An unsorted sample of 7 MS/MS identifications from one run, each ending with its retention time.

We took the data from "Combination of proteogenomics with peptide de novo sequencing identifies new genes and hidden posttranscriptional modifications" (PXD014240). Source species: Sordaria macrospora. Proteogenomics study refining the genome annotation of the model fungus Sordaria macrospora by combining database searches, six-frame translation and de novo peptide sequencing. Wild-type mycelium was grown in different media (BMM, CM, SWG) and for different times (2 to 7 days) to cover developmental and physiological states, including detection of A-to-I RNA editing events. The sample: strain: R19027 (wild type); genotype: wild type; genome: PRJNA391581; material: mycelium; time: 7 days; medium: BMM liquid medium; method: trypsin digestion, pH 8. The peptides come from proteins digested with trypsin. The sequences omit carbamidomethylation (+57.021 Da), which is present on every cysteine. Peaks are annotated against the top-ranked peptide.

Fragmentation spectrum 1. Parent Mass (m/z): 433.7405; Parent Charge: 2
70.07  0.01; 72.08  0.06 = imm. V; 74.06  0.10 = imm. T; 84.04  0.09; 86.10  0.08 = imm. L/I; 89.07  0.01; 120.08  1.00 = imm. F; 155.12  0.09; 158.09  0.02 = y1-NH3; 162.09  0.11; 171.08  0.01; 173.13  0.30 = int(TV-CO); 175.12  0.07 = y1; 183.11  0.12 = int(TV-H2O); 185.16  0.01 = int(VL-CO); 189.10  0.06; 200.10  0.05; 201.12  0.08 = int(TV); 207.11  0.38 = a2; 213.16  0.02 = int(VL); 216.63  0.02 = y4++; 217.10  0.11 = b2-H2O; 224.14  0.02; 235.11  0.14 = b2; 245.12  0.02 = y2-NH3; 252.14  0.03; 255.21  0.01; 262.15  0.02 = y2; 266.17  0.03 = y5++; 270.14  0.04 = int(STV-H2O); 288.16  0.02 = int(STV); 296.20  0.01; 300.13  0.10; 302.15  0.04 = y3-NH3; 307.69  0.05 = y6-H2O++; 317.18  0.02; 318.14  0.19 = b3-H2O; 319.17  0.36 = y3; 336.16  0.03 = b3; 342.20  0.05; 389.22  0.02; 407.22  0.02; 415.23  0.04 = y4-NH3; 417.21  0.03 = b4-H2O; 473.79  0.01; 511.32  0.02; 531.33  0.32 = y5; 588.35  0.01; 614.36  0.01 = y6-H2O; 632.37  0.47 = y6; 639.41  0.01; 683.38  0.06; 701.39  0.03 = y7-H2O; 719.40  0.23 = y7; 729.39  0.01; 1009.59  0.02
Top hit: FSTVLGSR
Confidence: 0.99
Other candidates: n/a
RT (min): 26.7

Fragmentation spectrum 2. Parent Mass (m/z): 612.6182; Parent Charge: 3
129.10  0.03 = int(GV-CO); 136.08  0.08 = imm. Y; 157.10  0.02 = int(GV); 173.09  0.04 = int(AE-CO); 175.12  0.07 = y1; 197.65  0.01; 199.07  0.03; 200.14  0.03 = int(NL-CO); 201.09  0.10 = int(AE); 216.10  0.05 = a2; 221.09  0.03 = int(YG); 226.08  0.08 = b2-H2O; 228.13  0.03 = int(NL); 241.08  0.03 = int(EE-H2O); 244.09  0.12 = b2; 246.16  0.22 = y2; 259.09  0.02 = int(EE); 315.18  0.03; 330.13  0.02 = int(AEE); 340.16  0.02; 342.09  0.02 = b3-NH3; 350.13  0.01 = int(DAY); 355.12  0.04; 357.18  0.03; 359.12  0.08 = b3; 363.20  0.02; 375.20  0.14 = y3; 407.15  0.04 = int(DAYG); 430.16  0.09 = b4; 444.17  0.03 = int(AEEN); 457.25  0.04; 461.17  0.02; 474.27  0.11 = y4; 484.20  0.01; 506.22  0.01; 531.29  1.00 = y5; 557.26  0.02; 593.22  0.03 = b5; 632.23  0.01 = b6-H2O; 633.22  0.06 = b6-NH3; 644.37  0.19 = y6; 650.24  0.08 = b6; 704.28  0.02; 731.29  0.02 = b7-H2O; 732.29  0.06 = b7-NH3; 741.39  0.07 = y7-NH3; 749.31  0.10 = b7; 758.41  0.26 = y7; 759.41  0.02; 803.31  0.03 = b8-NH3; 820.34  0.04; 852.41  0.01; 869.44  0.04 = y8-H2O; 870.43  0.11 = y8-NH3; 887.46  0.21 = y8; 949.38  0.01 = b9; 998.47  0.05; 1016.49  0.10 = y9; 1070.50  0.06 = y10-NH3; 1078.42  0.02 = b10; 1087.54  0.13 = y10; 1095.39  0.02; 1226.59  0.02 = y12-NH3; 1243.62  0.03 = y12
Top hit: NEDAYGVAEENLGVEAR
Confidence: 0.99
Other candidates: n/a
RT (min): 47.6

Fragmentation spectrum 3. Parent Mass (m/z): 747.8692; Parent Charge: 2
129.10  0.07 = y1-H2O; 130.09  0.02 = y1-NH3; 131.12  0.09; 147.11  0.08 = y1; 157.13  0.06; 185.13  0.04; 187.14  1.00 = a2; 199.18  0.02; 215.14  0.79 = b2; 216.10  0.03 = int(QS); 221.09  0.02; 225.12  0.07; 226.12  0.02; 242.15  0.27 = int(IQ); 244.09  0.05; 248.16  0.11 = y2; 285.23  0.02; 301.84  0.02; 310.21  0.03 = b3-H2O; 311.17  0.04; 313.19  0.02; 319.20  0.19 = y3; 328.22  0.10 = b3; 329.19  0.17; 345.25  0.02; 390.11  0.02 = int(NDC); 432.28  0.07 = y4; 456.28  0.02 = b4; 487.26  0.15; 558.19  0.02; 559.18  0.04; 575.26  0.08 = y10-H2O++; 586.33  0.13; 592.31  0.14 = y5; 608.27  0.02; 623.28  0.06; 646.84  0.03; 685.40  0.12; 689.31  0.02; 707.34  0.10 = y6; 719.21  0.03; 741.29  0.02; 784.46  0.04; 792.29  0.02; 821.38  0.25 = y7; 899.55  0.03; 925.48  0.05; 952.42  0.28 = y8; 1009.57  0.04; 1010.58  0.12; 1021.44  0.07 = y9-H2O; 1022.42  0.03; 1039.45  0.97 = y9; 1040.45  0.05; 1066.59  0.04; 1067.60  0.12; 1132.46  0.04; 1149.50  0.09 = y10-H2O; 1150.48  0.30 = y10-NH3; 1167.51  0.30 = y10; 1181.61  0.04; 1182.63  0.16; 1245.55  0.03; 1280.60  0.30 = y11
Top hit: TIIQSMNDCIATK
Confidence: 0.99
Other candidates: n/a
Another precursor seems to contribute: ALQDGPQVVVGTPGR [z=2] - 185.13 = b2, 313.19 = b3, 487.26 = y5, 586.33 = y6, 685.40 = y7, 784.46 = y8, 1009.57 = y10, 1066.59 = y11
RT (min): 42.0

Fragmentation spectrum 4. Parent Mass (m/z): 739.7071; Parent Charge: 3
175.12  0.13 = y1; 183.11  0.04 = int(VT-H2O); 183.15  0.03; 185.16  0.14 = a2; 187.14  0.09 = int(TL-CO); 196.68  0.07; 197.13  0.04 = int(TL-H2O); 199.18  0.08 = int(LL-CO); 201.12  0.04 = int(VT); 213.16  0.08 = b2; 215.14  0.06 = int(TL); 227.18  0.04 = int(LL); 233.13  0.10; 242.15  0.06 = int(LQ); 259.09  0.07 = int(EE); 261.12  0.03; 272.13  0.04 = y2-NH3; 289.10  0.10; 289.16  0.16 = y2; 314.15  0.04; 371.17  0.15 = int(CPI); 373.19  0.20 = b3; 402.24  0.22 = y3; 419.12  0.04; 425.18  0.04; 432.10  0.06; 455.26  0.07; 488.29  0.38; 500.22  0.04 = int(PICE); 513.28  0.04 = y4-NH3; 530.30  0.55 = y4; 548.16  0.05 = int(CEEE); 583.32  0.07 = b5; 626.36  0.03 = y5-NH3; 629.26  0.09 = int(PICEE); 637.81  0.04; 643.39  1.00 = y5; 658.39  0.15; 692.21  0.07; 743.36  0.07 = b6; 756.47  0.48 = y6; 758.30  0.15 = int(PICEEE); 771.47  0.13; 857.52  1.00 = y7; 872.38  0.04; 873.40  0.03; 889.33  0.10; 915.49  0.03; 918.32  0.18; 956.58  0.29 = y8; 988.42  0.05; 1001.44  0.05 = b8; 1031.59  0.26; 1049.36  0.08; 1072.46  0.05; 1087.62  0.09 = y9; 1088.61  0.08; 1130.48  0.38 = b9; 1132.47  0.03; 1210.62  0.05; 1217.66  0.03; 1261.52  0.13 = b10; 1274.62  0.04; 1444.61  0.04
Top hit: LVCPICEEEMVTLLQLNR
Confidence: 0.99
Other candidates: n/a
RT (min): 92.3

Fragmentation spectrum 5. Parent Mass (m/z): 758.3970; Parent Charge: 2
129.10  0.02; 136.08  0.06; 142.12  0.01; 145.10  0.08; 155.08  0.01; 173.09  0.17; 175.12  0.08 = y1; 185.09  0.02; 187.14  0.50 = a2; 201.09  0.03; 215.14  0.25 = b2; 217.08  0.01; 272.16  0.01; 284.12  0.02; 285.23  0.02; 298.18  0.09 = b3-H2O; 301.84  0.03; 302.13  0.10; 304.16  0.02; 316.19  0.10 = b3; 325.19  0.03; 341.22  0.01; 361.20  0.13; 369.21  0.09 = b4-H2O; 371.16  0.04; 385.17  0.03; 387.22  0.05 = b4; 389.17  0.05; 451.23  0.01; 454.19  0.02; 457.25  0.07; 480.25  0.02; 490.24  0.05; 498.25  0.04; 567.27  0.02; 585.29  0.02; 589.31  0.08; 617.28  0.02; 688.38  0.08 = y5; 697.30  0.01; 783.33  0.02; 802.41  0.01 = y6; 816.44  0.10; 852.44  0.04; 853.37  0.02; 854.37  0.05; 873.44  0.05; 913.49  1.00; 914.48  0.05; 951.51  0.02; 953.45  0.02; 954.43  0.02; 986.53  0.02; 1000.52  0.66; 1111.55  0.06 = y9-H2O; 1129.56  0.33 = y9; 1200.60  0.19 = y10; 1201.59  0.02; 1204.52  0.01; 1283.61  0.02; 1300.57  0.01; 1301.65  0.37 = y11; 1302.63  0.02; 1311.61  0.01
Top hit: TLTAAQQNDLERR
Confidence: 0.99
Other candidates: n/a
RT (min): 52.7

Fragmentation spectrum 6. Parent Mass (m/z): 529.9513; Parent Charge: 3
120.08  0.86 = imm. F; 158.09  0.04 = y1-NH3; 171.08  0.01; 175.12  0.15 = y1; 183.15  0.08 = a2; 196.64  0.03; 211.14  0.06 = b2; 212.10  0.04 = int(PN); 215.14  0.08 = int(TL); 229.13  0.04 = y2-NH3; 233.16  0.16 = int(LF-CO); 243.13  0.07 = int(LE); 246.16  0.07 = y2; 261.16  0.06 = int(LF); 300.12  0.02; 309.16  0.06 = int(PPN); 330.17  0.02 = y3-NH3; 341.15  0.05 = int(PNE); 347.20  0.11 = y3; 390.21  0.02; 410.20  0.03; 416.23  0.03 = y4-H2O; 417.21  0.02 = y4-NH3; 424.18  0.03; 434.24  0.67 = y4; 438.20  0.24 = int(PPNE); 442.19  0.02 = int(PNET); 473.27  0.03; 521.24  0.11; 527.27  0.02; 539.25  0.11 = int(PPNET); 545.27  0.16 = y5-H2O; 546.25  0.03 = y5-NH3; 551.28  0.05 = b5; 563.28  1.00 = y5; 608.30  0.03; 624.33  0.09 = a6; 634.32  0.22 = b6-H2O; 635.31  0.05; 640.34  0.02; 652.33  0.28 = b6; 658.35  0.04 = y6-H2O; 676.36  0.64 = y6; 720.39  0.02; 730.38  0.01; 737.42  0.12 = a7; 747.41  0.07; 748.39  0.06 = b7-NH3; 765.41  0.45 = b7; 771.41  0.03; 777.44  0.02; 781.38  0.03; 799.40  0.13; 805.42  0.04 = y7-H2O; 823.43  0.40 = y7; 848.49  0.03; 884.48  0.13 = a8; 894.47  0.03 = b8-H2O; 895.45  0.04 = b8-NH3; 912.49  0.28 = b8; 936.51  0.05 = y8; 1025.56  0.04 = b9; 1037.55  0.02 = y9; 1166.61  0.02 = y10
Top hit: LPPNETLFLESTAR
Confidence: 0.99
Other candidates: n/a
RT (min): 60.0

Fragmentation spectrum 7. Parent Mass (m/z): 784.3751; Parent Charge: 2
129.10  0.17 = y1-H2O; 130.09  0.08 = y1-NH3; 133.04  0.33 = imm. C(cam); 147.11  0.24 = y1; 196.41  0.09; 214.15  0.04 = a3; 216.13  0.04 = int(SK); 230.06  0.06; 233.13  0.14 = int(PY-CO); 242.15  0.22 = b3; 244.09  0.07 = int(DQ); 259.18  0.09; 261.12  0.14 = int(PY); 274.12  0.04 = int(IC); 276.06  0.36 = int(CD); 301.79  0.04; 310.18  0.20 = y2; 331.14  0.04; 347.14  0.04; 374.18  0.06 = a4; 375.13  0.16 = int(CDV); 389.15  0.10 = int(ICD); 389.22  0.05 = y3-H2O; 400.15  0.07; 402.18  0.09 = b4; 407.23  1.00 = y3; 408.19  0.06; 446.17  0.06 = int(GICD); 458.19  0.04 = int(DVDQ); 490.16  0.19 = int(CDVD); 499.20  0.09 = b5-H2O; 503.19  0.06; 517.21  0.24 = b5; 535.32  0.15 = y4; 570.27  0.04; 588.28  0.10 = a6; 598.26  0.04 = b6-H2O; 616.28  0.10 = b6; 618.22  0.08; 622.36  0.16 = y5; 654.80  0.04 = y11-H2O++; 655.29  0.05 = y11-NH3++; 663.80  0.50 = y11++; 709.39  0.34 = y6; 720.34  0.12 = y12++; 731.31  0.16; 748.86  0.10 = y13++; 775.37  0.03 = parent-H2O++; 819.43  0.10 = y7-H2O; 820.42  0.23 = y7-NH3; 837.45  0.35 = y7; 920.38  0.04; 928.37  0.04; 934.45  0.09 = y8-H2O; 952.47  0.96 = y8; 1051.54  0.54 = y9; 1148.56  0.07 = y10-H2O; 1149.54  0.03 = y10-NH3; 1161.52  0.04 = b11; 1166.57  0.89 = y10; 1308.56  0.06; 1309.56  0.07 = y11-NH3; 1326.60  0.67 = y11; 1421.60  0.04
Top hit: AGICDVDQSSKPYK
Confidence: 0.99
Other candidates: n/a
RT (min): 17.4